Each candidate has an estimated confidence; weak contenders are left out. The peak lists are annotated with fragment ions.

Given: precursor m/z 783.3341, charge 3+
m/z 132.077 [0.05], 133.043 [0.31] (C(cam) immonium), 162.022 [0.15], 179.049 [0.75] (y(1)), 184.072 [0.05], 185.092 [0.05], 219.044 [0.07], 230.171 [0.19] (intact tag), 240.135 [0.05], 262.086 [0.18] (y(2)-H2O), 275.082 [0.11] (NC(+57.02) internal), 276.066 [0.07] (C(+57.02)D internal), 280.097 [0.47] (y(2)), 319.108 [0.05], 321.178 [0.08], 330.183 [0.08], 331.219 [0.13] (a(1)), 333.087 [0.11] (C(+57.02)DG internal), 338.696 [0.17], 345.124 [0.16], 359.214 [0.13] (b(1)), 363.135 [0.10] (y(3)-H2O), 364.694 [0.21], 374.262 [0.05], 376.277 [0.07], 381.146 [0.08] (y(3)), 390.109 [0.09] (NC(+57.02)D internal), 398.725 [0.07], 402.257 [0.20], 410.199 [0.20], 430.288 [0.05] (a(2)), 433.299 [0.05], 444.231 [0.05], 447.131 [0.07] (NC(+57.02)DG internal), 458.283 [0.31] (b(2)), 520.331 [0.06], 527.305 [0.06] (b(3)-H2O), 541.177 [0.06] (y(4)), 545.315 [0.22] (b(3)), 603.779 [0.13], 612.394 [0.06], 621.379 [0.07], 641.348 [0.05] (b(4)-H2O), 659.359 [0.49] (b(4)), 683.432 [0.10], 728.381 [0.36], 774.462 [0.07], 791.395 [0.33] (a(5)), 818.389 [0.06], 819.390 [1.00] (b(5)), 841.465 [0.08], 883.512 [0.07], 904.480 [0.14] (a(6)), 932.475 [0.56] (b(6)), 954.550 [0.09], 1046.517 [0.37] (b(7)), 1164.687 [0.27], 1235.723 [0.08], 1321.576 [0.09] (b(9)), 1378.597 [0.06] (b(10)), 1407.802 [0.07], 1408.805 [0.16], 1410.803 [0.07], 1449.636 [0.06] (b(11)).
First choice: (+229.16)-EVSNC(+57.02)INC(+57.02)DGAGSLTC(+57.02)TTC(+57.02)
Reliability: 0.99
Competing matches: none found
Mods: a TMT 6/10/11-plex tag on the N-terminus, carbamidomethylation on C5, carbamidomethylation on C8, carbamidomethylation on C16 and carbamidomethylation on C19
Monoisotopic mass: 2346.9752 Da
Precursor error: +2.3 ppm
Matched intensity: 64%
Backbone bonds with an ion: 14 of 18
Peptide ends: one end was not made by the enzyme
Stretches of unproven order: C8-D9, G12-T15

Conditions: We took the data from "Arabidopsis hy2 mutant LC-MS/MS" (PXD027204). Sample organism: Arabidopsis thaliana. Sample details: strain: Col-4; material: seedlings; genotype: wild type; medium: half-strength Murashige and Skoog, 1% sucrose, agar; fraction: 5. Digested with trypsin. The measurements used Orbitrap Fusion Lumos as the mass spectrometer and HCD for fragmentation.